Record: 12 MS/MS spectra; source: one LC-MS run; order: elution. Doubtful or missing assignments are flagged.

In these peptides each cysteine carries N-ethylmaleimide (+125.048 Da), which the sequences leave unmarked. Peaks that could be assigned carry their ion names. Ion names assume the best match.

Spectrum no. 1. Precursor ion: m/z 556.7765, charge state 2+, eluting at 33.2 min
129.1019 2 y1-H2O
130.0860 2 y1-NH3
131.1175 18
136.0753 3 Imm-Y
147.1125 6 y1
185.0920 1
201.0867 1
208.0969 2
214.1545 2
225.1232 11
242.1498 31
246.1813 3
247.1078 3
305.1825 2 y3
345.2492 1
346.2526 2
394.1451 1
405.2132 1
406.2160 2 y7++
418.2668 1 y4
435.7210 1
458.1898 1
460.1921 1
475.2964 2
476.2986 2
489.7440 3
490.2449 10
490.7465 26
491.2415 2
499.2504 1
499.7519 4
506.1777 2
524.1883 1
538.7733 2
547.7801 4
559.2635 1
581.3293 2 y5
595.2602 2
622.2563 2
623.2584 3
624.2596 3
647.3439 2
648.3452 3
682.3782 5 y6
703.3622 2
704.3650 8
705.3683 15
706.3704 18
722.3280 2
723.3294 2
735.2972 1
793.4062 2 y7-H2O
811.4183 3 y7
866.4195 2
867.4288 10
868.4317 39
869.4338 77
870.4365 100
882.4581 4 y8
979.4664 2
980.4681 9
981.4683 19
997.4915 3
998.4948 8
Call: ETAETYLGTK [90%]
Bonds covered: 7 of 9

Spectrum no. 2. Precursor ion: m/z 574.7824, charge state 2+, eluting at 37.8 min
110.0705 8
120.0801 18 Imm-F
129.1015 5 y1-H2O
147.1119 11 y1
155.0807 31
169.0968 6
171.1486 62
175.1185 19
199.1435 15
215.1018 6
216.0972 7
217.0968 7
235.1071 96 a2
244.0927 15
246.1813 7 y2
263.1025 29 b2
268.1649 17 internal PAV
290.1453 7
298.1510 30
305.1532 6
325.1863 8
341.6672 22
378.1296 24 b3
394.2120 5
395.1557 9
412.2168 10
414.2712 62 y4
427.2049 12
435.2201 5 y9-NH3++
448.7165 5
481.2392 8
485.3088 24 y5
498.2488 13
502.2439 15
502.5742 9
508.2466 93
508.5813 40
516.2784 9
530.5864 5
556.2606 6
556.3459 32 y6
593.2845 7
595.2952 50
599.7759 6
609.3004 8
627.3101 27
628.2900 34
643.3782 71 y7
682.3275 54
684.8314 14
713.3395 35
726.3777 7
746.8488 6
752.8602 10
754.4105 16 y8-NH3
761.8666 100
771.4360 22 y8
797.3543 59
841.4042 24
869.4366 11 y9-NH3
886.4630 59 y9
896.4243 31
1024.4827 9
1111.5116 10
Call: DFDQSAAPAVK [99%]
Bonds covered: 8 of 10
Protein: 40S ribosomal protein s20 (FGENESH: predicted gene_11.321, A0A061B3U3)

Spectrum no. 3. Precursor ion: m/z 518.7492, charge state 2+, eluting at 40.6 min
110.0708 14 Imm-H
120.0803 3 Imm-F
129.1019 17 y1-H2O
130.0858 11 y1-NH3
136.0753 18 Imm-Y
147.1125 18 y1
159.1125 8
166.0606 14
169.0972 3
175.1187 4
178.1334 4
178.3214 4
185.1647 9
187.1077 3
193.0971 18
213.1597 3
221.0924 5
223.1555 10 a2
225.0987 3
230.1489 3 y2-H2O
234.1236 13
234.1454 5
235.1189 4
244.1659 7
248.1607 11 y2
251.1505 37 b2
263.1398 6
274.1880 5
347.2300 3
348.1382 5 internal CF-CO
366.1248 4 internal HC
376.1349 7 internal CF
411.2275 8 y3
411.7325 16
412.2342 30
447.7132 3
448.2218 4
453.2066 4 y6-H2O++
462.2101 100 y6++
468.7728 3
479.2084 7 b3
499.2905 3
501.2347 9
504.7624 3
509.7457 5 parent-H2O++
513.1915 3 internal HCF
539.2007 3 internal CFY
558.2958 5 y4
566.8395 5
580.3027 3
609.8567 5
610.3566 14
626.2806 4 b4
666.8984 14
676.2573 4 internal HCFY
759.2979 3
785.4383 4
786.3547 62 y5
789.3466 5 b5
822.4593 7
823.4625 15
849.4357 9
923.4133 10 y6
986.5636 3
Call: LHCFYTK [99%]
Bonds covered: 6 of 6

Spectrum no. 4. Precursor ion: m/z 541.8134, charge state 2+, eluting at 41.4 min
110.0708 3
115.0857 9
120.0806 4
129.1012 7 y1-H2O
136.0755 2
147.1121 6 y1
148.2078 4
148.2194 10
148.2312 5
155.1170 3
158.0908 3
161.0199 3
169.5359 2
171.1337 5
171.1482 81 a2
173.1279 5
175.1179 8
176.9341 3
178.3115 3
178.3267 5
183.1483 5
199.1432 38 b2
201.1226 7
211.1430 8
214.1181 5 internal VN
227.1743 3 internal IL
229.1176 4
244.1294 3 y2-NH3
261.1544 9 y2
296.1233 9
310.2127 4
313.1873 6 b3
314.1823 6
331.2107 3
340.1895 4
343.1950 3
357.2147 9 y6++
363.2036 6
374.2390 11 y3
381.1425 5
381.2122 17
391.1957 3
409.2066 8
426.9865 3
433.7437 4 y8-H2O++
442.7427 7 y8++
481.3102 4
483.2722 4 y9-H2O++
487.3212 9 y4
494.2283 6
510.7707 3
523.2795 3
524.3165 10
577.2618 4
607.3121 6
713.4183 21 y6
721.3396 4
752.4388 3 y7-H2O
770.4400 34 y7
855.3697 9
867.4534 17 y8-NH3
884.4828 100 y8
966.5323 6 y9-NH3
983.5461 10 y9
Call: VVNGPEILNK [99%]
Bonds covered: 8 of 9

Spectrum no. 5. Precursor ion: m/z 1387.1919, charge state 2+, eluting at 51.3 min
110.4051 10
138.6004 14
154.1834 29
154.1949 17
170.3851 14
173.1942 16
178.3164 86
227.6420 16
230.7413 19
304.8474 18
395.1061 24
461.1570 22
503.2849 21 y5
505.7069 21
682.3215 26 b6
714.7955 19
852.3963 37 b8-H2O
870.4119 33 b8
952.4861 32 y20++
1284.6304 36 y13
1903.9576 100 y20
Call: APWAQQSTPPPVAASPQPEASATPSATK [60%]

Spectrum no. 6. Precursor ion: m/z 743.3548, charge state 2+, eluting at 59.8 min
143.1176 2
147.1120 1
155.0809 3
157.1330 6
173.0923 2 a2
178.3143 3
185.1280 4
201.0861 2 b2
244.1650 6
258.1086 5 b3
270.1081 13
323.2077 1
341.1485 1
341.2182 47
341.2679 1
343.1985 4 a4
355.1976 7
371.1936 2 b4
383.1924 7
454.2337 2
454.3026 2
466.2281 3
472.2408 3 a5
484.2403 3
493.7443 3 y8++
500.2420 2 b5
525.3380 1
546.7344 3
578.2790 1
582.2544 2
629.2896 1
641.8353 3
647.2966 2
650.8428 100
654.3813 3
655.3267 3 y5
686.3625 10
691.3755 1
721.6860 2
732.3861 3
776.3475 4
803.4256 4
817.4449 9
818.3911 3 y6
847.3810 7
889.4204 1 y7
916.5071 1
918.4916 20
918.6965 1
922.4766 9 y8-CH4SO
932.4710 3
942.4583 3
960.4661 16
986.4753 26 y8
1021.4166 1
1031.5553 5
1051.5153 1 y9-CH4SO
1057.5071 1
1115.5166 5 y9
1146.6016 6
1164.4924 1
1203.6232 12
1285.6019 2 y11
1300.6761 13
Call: AEGLEPAYSFM(ox)VR [90%]
Bonds covered: 7 of 12
Probable second peptide in the scan: IAPGDITYEALPPK, 2+, precursor 742.90. Ions: 147.1120: y1, 185.1280: b2, 244.1650: y2, 341.2182: y3, 454.3026: y4, 525.3380: y5, 654.3813: y6, 817.4449: y7, 918.4916: y8, 960.4661: b9, 1146.6016: y10, 1203.6232: y11, 1300.6761: y12

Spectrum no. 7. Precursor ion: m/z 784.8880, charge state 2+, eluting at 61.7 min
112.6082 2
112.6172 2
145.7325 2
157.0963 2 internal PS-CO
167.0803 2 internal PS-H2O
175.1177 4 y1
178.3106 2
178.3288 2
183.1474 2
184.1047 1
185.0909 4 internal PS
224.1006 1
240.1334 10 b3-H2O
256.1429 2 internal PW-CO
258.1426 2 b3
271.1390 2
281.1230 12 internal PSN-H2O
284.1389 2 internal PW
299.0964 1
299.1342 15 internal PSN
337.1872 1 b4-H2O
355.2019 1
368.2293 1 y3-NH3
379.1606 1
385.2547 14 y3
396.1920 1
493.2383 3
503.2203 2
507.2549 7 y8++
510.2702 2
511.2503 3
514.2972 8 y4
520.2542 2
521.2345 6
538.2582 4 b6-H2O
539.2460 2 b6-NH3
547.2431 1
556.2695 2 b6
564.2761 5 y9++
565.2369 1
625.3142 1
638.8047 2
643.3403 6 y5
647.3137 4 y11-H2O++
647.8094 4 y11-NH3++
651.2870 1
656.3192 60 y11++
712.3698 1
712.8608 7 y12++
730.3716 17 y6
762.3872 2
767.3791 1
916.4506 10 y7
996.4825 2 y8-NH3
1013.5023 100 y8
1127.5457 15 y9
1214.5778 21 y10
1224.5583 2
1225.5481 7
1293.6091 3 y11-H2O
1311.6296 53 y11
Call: GSLPSNPWSEEPLR [99%]
Bonds covered: 11 of 13

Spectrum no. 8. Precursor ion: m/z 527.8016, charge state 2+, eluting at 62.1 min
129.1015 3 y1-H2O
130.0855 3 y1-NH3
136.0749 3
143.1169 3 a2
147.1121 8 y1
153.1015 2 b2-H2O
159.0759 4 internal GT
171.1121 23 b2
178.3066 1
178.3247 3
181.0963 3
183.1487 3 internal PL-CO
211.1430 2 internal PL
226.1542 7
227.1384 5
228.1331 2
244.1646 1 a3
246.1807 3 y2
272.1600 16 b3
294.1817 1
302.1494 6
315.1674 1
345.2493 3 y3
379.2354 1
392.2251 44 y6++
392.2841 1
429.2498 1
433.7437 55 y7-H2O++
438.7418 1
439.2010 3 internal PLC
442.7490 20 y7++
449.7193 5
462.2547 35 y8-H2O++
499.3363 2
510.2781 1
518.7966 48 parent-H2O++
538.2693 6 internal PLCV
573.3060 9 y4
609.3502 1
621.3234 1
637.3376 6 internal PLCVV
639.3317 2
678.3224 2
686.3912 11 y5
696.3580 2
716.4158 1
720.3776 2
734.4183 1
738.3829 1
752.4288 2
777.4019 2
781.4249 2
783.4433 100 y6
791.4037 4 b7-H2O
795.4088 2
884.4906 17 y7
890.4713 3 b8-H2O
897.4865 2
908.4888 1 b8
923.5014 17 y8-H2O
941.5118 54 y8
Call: IGTPLCVVK [99%]
Bonds covered: 8 of 8

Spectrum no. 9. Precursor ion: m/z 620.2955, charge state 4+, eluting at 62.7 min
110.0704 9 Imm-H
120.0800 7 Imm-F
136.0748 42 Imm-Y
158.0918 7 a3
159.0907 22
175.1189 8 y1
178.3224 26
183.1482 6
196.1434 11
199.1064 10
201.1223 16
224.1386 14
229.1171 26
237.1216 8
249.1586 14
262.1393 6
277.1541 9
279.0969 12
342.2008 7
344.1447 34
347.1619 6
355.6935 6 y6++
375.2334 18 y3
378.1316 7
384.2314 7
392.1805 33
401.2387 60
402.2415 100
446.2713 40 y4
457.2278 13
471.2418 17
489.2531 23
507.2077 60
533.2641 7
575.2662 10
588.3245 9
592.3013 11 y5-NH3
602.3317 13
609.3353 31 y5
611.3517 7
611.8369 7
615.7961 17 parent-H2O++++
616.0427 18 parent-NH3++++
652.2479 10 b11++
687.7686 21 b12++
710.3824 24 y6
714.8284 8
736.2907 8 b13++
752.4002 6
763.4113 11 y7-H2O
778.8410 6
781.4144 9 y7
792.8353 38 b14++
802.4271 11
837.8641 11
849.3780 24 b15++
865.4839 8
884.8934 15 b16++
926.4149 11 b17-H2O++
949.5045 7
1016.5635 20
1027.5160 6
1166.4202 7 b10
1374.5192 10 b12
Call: AGGHHSCEDFHAPILATYASIR [99%]
Bonds covered: 11 of 21

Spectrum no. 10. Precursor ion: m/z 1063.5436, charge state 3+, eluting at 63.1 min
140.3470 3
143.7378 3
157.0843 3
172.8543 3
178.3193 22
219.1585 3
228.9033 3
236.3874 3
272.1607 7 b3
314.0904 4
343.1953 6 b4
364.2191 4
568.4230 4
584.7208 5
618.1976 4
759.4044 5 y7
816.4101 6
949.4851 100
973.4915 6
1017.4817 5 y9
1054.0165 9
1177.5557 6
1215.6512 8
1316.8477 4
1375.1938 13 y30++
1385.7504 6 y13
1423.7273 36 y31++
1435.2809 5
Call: TGLAPPGAGLAGAGATTSTGGHGIVVEEPSVEATR [60%]

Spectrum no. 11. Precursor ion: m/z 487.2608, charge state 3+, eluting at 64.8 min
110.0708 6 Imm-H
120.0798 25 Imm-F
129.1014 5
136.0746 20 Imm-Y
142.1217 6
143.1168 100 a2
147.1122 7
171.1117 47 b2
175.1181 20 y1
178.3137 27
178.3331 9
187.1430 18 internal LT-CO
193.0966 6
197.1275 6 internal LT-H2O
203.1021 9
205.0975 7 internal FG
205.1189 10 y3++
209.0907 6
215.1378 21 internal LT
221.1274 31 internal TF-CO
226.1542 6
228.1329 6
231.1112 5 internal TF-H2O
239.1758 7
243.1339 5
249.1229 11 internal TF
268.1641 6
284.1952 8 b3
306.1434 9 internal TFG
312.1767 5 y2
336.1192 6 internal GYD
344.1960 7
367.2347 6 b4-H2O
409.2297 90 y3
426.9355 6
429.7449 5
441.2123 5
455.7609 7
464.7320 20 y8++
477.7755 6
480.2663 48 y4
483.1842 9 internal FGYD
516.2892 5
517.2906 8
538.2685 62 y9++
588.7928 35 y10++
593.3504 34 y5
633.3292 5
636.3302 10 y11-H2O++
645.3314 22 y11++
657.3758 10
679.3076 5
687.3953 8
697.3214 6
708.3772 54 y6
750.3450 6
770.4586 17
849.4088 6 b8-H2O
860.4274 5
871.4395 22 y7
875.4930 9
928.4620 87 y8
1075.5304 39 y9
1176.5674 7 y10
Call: AVLTFGYDLAPHR [99%]
Bonds covered: 11 of 12

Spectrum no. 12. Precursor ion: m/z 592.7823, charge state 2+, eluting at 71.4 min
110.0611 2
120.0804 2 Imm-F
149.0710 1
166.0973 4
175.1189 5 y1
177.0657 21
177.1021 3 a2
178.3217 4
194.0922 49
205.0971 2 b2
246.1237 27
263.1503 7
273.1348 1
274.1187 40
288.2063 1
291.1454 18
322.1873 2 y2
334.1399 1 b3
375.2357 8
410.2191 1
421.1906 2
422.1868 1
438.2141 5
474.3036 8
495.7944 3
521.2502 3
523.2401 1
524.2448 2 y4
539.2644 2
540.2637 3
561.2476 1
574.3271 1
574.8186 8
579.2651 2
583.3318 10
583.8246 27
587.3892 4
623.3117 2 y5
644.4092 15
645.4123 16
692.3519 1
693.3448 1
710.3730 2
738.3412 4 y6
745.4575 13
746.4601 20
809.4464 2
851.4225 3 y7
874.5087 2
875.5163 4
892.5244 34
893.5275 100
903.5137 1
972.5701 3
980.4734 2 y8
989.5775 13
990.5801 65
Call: GFEIDVSDFR [90%]
Bonds covered: 7 of 9

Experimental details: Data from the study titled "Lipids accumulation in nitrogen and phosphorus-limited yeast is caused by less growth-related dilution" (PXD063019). The study's record names Yarrowia lipolytica and Rhodotorula toruloides. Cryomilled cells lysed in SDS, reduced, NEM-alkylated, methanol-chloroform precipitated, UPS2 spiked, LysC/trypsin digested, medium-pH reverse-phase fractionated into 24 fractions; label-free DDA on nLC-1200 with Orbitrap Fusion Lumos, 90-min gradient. Sample details: strain: IFO0880; material: cells; method: label-free data-dependent acquisition, Orbitrap Fusion Lumos. Enzymatic digestion was performed using trypsin. Fragmentation technique: HCD.